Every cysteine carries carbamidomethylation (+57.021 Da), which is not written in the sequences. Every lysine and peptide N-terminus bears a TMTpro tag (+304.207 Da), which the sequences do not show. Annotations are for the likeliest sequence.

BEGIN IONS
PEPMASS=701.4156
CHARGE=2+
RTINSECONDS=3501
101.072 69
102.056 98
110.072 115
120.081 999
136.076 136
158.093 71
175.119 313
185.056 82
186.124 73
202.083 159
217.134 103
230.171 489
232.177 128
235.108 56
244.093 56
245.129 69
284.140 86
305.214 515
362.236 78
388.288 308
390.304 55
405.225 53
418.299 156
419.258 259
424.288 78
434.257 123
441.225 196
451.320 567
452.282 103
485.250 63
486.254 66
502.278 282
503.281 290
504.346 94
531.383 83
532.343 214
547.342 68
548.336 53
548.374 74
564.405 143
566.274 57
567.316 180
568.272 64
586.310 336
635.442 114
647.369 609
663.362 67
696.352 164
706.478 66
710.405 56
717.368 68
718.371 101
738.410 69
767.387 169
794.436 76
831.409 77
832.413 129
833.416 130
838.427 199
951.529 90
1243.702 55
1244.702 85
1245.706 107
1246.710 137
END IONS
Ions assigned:
m/z 120.081: Imm-F
m/z 451.320: y1
m/z 305.214: tag ion
m/z 838.427: b5
m/z 567.316: b2
m/z 767.387: b4
m/z 696.352: b3
m/z 564.405: y2
m/z 635.442: y3
m/z 452.282: b1
m/z 102.056: Imm-E
m/z 424.288: a1
m/z 706.478: y4
Sequences that fit:
#1 FDEAALK [0.99]
Precursor error: +0.4 ppm; Backbone bonds with an ion: 6 of 6; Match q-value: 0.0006; Stretches of unproven order: none

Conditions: The specimen is from Arabidopsis thaliana. Protein cleavage by trypsin. Instrument: Q Exactive HF (fragmentation by HCD).